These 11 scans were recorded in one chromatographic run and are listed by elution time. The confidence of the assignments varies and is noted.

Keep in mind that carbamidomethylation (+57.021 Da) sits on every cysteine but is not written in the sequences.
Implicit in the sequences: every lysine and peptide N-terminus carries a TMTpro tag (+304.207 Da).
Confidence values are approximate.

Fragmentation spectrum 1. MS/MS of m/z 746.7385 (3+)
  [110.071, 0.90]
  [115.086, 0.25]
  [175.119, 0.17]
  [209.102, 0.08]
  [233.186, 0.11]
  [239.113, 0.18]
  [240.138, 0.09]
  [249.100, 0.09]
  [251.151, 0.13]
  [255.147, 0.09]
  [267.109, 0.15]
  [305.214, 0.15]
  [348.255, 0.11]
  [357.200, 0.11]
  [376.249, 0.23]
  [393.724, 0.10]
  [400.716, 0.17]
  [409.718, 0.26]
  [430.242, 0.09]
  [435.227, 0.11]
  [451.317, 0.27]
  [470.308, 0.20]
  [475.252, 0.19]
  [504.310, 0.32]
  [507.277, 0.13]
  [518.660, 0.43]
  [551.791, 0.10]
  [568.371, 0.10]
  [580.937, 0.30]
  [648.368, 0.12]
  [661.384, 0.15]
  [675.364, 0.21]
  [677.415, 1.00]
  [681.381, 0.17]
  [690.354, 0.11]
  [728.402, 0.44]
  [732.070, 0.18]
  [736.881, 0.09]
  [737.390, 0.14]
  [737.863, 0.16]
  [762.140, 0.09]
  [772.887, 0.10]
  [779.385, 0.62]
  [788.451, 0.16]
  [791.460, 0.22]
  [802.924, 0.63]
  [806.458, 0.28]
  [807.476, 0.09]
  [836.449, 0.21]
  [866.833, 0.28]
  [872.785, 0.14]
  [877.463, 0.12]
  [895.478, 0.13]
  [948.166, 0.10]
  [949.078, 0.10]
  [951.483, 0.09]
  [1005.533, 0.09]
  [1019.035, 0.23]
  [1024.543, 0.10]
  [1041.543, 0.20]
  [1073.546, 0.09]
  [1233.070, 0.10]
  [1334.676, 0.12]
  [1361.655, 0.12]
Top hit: AQGSTSSTRLHEPEK picked at isotope +2
Certainty: good
Matched intensity: 30%
Peak annotations:
- y1, 451.317
- y3, 677.415
- y4, 806.458
- b1, 376.249
- b2, 504.310
- b4, 648.368
- b6, 836.449
- b8, 1024.543
- y4-H2O, 788.451
- a1, 348.255
- H immonium, 110.071
- intact tag, 305.214

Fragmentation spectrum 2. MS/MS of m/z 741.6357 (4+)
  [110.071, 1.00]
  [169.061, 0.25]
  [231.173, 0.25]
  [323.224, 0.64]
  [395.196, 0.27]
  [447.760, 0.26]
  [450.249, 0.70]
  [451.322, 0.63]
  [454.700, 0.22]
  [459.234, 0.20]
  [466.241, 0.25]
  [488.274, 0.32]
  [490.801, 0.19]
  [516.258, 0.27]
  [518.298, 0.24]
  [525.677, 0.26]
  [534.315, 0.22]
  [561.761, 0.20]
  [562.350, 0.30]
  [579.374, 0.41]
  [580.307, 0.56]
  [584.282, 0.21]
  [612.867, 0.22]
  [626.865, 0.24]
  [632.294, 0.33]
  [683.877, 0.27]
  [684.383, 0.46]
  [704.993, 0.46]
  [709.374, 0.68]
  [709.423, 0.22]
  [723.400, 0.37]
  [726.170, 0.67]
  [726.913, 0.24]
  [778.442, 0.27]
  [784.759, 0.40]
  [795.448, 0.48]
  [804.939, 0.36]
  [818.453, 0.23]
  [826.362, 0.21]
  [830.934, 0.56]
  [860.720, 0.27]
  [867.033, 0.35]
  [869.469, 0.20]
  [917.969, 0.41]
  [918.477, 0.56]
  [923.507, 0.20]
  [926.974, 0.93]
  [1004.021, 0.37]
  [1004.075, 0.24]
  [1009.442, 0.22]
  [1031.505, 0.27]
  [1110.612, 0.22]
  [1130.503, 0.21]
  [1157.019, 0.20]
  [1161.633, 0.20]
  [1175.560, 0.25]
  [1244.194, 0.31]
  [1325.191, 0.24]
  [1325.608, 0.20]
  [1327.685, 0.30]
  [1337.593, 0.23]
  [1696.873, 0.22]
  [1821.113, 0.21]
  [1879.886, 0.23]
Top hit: QKN(+0.98)SGQNLEEDMGQSEQK
Certainty: fair
Other contenders: Q(+0.98)KNSGQNLEEDMGQSEQK (speculative)
Peak annotations, assuming the first:
- y1, 451.322
- y2, 579.374
- y4, 795.448
- y5, 923.507
- b3++, 490.801
- b4++, 534.315
- b7++, 683.877
- b9++, 804.939
- b10++, 869.469
- b11++, 926.974
- y2-NH3, 562.350
- b11-H2O++, 917.969
- b11-H2O++ isotope, 918.477

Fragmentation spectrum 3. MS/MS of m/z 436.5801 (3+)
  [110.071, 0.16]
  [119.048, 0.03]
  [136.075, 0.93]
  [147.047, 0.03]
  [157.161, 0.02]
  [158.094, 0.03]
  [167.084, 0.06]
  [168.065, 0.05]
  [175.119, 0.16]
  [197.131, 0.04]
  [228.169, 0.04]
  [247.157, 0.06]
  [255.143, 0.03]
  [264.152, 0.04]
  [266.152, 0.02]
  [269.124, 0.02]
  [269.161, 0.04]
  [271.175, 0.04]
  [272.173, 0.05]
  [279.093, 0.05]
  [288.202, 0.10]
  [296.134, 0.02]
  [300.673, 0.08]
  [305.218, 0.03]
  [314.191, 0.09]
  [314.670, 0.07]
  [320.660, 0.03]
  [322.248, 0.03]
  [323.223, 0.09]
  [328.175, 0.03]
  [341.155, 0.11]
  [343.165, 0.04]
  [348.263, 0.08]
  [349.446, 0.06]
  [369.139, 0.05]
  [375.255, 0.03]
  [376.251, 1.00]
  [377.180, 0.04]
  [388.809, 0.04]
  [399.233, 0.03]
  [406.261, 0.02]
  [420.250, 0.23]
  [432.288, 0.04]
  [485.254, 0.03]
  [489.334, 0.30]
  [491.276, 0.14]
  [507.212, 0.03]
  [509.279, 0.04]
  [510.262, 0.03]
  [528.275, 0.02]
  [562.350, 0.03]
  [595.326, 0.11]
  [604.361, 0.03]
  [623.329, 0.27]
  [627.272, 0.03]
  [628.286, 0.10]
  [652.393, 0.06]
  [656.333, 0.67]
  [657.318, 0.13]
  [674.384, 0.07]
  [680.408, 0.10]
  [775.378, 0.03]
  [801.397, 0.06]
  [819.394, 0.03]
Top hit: ALYEQE(-18.01)IR
Certainty: good
Matched intensity: 55%
Peak annotations:
- y1, 175.119
- y2, 288.202
- y3, 399.233
- y4++, 264.152
- y5, 656.333
- y6, 819.394
- b1, 376.251
- b2, 489.334
- b3, 652.393
- y1-NH3, 158.094
- y2-NH3, 271.175
- y4-H2O, 509.279
- y4-NH3, 510.262
- y4-H2O++, 255.143
- y6-H2O, 801.397
- int(EQE(-18.01)), 369.139
- Y immonium, 136.075

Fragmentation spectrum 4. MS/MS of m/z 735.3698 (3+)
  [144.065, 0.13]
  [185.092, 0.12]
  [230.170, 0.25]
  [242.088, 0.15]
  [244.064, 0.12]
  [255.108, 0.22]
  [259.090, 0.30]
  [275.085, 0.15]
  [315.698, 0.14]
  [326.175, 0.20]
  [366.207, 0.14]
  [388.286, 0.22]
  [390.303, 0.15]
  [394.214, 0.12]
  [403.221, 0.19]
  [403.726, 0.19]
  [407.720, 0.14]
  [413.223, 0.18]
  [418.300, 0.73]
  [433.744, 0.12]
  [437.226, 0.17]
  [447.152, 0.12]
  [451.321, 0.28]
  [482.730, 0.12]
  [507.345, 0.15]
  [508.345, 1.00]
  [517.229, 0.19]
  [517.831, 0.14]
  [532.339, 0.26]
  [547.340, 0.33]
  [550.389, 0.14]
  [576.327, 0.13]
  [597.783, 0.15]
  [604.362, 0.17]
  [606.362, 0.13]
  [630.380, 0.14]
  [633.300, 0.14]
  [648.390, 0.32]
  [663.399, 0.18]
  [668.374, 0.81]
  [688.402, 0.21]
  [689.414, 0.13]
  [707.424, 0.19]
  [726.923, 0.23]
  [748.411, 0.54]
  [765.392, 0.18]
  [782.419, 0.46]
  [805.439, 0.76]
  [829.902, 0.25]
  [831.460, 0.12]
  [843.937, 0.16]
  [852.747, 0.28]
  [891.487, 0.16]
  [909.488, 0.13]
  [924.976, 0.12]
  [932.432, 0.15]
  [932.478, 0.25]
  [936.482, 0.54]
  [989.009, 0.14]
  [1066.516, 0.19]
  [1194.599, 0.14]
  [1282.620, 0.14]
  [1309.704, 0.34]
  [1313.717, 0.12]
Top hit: LNSEGMEEARN(+0.98)CGK
Certainty: good
Other contenders: LNSEGMEEARNCGK picked at isotope +1 (speculative)
Matched intensity: 36%
Peak annotations, assuming the first:
- y1, 451.321
- y2, 508.345
- y3, 668.374
- b1, 418.300
- b2, 532.339
- b4, 748.411
- b5, 805.439
- b6, 936.482
- y3-NH3++, 326.175
- y4-H2O, 765.392
- a1, 390.303

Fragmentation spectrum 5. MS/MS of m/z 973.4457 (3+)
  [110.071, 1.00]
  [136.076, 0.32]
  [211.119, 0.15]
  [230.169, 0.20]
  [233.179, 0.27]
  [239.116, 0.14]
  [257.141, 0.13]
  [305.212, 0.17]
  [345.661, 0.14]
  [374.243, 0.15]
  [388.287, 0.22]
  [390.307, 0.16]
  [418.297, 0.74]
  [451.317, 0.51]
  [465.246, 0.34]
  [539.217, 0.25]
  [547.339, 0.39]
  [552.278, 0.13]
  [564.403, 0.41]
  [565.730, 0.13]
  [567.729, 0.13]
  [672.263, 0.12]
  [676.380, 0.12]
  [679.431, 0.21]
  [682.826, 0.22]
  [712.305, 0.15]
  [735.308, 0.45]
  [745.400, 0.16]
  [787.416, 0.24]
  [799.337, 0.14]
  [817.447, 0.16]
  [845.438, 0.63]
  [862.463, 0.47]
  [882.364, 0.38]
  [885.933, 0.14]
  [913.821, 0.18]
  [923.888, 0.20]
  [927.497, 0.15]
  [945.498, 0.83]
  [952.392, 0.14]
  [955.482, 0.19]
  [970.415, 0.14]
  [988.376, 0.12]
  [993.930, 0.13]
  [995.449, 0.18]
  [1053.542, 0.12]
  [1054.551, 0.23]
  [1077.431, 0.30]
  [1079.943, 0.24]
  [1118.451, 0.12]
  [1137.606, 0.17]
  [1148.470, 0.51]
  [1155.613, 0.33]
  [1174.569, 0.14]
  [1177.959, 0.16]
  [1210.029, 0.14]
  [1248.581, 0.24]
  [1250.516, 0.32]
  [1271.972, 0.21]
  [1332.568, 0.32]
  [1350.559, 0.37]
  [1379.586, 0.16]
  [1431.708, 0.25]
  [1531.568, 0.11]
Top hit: CSCSYDATTHFETTCNDIK
Certainty: firm
Matched intensity: 44%
Peak annotations:
- y1, 451.317
- y2, 564.403
- y3, 679.431
- y6, 1054.551
- y7, 1155.613
- y9, 1431.708
- y12++, 885.933
- b1, 465.246
- b2, 552.278
- b3, 712.305
- b4, 799.337
- b6, 1077.431
- b7, 1148.470
- b9, 1350.559
- b12++, 882.364
- b17++, 1177.959
- y7-H2O, 1137.606
- b9-H2O, 1332.568
- b10-H2O++, 735.308
- b13-H2O++, 923.888
- H immonium, 110.071
- Y immonium, 136.076
- intact tag, 305.212

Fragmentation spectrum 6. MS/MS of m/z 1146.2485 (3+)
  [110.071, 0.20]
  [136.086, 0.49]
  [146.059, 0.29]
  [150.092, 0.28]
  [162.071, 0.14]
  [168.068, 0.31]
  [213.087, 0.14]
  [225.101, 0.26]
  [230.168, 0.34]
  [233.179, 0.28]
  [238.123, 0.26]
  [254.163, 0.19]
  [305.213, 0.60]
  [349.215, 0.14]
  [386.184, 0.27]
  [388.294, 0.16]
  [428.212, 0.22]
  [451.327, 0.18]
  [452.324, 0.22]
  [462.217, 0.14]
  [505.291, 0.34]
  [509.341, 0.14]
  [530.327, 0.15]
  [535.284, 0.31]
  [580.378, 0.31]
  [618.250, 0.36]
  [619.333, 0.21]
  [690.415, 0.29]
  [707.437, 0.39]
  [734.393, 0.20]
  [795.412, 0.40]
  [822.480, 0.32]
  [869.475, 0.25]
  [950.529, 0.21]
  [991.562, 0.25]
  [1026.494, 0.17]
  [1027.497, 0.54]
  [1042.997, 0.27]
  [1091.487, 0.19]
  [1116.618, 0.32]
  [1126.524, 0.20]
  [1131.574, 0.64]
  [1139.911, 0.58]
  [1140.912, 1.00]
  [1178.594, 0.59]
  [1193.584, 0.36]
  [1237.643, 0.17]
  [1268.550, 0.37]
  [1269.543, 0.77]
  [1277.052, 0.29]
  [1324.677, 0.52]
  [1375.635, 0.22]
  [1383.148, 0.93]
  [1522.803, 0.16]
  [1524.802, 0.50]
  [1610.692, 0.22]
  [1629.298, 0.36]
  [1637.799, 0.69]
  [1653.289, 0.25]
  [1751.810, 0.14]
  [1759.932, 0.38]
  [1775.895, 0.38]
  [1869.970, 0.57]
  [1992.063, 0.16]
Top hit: EANNYEEDPNKPTSWTENQAGK picked at isotope +2
Certainty: fair
Peak annotations:
- y1, 451.327
- y4, 707.437
- y6, 950.529
- y8, 1237.643
- y9, 1324.677
- y11, 1522.803
- b2, 505.291
- b3, 619.333
- b8, 1269.543
- y4-NH3, 690.415
- precursor-NH3+++, 1139.911
- intact tag, 305.213

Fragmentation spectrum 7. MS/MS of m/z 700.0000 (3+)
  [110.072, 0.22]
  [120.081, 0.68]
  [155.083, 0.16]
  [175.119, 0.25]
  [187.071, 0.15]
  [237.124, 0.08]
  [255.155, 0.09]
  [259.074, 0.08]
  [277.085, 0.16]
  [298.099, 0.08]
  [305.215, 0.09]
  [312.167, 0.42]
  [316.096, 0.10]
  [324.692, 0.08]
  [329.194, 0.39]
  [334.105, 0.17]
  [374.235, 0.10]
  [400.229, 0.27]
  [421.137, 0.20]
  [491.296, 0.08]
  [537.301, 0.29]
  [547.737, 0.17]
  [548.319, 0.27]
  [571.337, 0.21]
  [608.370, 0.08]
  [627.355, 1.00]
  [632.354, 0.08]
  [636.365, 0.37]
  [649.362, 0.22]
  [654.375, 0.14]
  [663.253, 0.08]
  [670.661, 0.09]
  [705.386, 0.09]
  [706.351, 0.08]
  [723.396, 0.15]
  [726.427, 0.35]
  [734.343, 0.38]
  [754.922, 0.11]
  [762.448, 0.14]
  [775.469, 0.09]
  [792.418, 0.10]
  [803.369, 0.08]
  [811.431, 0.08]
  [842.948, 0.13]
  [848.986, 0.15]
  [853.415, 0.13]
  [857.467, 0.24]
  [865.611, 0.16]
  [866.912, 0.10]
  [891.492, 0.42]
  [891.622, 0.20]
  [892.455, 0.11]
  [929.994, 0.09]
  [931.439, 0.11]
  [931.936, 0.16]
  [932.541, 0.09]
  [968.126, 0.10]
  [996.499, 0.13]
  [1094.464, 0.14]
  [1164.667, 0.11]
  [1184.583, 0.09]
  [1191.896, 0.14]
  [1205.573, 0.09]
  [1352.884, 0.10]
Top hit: WGTIEVENTTHCEFA
Certainty: firm
Matched intensity: 23%
Peak annotations:
- y2, 237.124
- y5, 663.253
- b1, 491.296
- b2, 548.319
- b3, 649.362
- b4, 762.448
- b5, 891.492
- b12++, 866.912
- b13++, 931.439
- H immonium, 110.072
- F immonium, 120.081
- intact tag, 305.215
- b13++ isotope, 931.936

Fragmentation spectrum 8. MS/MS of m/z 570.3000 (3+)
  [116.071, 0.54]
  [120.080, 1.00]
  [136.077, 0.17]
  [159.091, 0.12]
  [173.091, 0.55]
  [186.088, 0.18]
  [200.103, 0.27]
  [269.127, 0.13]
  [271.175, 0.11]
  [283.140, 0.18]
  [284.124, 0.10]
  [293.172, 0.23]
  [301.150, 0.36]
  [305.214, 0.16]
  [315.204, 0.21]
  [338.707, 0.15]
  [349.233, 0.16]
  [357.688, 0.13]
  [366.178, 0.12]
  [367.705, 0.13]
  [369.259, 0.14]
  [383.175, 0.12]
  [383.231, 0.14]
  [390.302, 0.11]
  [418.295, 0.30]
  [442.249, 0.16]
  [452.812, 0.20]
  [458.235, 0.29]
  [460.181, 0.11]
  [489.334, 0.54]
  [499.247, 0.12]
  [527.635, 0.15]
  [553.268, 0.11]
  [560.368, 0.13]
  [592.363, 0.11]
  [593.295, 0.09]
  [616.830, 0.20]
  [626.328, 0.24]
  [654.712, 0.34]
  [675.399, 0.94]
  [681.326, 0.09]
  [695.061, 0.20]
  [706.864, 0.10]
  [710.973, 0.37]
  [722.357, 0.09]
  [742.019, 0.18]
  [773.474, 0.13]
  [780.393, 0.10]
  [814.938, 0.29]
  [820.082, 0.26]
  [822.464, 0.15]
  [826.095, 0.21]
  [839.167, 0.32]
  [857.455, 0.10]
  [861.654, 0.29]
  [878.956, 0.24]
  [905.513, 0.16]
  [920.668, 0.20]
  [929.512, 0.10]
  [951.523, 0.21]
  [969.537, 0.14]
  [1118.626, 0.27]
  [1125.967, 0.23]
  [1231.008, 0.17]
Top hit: LAADFENSVRQ(+0.98)GP
Certainty: fair
Other contenders: LAADFEN(+0.98)SVRQGP (speculative)
Peak annotations, assuming the first:
- y1, 116.071
- y2, 173.091
- y4, 458.235
- b1, 418.295
- b2, 489.334
- b3, 560.368
- b4, 675.399
- b5, 822.464
- b6, 951.523
- y3-H2O, 284.124
- y6-H2O, 626.328
- a1, 390.302
- int(NSV-H2O), 283.140
- int(NSV), 301.150
- F immonium, 120.080
- intact tag, 305.214

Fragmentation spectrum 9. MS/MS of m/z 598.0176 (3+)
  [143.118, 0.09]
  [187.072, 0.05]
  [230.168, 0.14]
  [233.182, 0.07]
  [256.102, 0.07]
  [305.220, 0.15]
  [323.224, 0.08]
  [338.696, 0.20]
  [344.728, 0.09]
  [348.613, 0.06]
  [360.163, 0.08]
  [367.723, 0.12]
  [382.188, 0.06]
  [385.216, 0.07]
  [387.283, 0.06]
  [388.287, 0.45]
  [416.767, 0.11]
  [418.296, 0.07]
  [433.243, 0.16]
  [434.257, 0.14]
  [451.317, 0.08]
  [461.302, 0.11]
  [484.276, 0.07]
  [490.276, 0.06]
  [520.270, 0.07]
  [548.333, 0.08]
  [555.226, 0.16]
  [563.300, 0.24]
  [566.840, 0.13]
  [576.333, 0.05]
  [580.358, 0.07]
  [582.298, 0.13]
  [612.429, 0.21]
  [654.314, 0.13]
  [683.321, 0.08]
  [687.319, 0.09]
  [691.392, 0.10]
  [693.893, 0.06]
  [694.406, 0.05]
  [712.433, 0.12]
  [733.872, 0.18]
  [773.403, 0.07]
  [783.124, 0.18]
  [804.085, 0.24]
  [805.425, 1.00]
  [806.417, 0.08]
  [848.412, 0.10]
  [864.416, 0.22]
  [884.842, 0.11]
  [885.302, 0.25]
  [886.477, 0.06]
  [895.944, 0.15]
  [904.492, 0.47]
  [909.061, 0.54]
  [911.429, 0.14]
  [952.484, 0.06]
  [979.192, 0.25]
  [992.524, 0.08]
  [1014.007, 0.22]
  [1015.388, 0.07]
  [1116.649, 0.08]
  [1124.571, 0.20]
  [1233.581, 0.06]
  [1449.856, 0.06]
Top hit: EELEVLVQD(-18.01)K
Certainty: fair
Peak annotations:
- y1, 451.317
- y2, 548.333
- y3++, 338.696
- b1, 434.257
- b2, 563.300
- b4, 805.425
- b5, 904.492
- b7, 1116.649
- b5-H2O, 886.477

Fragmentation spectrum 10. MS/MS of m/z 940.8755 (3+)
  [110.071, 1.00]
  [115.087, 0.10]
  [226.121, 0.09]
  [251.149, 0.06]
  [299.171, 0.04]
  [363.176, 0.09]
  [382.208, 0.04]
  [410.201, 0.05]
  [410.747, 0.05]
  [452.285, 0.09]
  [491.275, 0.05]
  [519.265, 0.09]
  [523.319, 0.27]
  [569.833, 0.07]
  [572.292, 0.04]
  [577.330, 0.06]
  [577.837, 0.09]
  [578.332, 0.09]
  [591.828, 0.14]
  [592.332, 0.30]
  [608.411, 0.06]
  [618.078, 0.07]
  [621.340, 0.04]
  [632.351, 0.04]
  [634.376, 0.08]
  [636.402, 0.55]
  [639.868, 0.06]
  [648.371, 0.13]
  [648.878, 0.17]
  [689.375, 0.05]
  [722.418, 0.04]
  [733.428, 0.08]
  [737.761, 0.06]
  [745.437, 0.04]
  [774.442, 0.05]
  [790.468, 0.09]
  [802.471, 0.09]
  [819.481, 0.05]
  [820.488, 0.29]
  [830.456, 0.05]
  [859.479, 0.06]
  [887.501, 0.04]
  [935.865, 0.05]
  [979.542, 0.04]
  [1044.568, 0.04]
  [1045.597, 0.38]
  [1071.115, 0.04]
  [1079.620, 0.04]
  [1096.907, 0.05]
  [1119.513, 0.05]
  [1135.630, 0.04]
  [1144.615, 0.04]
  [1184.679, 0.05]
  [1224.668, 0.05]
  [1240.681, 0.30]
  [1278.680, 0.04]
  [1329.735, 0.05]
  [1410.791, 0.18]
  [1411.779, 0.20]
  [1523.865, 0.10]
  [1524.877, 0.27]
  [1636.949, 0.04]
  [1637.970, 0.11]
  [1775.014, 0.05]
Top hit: FALPSPQHILGLPVGQHIYLSAR picked at isotope +2
Certainty: firm
Matched intensity: 70%
Peak annotations:
- y6, 722.418
- y7, 859.479
- y9, 1044.568
- y11, 1240.681
- y13, 1410.791
- y14, 1523.865
- y15, 1636.949
- y16++, 887.501
- b1, 452.285
- b2, 523.319
- b3, 636.402
- b5, 820.488
- b7, 1045.597
- b8++, 591.828
- b9++, 648.371
- b11++, 733.428
- b5-H2O, 802.471
- b9-NH3++, 639.868
- a3, 608.411
- int(HI), 251.149
- int(PQH), 363.176
- int(PVGQ), 382.208
- int(PSPQ), 410.201
- int(PVGQH), 519.265
- int(PVGQHI), 632.351
- H immonium, 110.071
- b8++ isotope, 592.332
- b9++ isotope, 648.878
- y14 isotope, 1524.877

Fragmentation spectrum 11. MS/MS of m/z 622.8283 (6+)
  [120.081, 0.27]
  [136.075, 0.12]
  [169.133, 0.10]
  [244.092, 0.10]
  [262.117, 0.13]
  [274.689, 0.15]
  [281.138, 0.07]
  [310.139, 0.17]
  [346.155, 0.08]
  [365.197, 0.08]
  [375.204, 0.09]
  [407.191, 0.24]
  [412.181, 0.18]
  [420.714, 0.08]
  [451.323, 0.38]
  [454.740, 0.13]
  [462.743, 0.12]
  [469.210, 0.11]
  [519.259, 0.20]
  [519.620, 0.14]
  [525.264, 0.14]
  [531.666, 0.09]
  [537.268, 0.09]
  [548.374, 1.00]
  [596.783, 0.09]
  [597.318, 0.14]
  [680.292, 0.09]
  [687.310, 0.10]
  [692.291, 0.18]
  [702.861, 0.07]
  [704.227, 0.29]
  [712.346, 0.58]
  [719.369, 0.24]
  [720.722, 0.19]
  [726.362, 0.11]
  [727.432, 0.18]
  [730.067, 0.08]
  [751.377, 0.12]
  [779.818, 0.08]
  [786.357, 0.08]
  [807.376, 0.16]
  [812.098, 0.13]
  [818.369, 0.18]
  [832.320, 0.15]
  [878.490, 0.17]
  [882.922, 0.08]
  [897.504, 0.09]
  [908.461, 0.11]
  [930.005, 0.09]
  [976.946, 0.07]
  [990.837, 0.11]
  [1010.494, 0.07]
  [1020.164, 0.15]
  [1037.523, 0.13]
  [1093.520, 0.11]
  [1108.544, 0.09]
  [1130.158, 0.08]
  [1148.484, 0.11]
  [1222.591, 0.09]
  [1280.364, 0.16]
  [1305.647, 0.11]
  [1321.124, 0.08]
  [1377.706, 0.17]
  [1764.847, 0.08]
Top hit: EYDPVEARQGQ(+0.98)DAIPPPDPGEQIFNLPK picked at isotope +2
Certainty: tentative
Other contenders: EYDPVEARQ(+0.98)GQDAIPPPDPGEQIFNLPK picked at isotope +2 (tentative)
Peak annotations, assuming the first:
- y1, 451.323
- y2, 548.374
- y2++, 274.689
- y13++, 878.490
- b2, 597.318
- b3, 712.346
- b5, 908.461
- b6, 1037.523
- b7, 1108.544
- b13, 1764.847
- b13++, 882.922
- int(PPD), 310.139
- int(IFN), 375.204
- int(PPPD), 407.191
- int(PGEQ), 412.181
- int(PGEQI), 525.264
- F immonium, 120.081
- Y immonium, 136.075

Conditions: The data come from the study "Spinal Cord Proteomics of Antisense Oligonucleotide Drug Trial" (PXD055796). Source species: Homo sapiens. Experimental condition: run type: fraction series; material: spinal cord tissue; extract: high-pH reversed-phase peptide fraction; fraction: 58. Proteins were subjected to digestion with trypsin. How were the spectra acquired? On Orbitrap Astral, using HCD.